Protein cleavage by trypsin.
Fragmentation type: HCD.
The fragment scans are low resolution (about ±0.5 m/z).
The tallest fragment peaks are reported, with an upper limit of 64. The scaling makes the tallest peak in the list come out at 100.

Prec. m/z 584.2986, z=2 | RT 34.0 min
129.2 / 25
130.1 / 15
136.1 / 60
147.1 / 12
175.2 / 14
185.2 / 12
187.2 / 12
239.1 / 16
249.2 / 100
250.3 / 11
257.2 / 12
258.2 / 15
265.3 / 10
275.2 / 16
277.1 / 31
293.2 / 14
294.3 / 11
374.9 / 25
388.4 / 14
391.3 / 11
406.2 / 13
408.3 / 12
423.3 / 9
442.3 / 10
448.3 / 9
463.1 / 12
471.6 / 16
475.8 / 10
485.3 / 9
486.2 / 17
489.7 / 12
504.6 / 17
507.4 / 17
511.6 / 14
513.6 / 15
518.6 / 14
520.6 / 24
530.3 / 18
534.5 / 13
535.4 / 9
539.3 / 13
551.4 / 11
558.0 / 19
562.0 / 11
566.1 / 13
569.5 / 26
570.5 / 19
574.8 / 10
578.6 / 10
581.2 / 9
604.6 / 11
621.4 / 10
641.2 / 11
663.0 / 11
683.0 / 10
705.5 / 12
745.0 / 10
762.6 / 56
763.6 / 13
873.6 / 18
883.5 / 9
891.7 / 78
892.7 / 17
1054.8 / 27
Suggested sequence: IYEGTSEIQK (near certain, 99%)
Modifications: none
Formula: C51H82N12O19
Monoisotopic mass: 1166.5819 Da
Precursor mass error: +0.6 ppm
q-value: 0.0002
Identified fragments: immonium Y 136.1 | y1 147.1 | a2 249.2 | y2-H2O 257.2 | y2 275.2 | b2 277.1 | y3 388.4 | b3 406.2 | y5 604.6 | y6 705.5 | y7 762.6 | y7 13C 763.6 | y8-H2O 873.6 | y8 891.7 | y8 13C 892.7 | y9 1054.8